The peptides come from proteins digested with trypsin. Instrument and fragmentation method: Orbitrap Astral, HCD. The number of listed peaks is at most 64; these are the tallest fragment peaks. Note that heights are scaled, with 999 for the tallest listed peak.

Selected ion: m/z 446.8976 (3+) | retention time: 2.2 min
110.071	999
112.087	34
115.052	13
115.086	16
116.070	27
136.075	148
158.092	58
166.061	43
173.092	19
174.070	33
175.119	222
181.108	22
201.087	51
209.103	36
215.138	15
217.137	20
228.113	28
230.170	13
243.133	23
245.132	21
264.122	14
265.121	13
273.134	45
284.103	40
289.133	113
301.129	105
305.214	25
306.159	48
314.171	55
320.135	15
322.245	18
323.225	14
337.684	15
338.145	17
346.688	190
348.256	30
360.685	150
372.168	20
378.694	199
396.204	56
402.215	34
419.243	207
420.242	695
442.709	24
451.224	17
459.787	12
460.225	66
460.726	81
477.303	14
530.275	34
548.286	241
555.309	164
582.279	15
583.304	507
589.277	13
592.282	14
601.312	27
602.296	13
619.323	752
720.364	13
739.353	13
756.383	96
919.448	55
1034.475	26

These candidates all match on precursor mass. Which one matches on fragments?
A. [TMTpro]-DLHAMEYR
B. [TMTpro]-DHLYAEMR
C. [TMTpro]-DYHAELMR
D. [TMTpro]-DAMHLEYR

Which one? C, [TMTpro]-DYHAELMR. A count of matched b and y ions gives 4 for A, 5 for B, 15 for C and 4 for D.

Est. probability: 99%
Matched peaks:
110.071	imm(H)
619.323	y5
420.242	b1
583.304	b2
548.286	y4
175.119	y1
419.243	y3
378.694	y6^2+
555.309	a2
360.685	b3^2+
136.075	imm(Y)
289.133	y2-NH3
301.129	int. YH
756.383	y6
460.726	b5^2+
460.225	y7^2+
158.092	y1-NH3
396.204	b4^2+
314.171	int. AEL
919.448	y7
201.087	int. AE
306.159	y2
273.134	int. YH-CO
209.103	int. HA
112.087	imm(R-NH3)
530.275	y4-H2O
402.215	y3-NH3
601.312	y5-H2O
305.214	whole tag
243.133	int. EL
181.108	int. HA-CO
245.132	int. LM
372.168	int. YHA
217.137	int. LM-CO
173.092	int. AE-CO
451.224	y7-H2O^2+
338.145	int. HAE
215.138	int. EL-CO
320.135	int. HAE-H2O
602.296	y5-NH3
720.364	b3
739.353	y6-NH3